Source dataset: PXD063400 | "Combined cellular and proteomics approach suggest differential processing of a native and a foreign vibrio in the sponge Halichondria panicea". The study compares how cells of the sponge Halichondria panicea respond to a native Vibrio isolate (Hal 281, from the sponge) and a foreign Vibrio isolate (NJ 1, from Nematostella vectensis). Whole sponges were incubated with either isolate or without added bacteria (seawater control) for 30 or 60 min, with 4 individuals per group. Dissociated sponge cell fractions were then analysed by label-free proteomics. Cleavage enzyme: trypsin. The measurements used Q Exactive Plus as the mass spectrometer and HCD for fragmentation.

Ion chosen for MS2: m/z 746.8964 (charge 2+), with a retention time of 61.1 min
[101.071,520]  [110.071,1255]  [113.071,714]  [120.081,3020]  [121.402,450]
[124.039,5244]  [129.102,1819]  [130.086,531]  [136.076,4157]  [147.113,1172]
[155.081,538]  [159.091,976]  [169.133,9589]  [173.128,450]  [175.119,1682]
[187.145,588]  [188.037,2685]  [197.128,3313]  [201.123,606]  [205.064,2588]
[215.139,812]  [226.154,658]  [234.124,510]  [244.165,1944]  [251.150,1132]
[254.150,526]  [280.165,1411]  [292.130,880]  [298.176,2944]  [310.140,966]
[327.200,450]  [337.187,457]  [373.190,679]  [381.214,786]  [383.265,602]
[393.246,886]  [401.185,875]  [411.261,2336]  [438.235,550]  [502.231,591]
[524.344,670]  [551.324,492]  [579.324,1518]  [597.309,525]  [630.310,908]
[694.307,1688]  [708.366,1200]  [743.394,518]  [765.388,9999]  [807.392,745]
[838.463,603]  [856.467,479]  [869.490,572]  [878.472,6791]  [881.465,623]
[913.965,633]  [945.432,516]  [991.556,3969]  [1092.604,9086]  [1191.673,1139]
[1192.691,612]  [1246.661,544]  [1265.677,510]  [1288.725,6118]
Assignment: not identified
Neutral mass: 1491.778 Da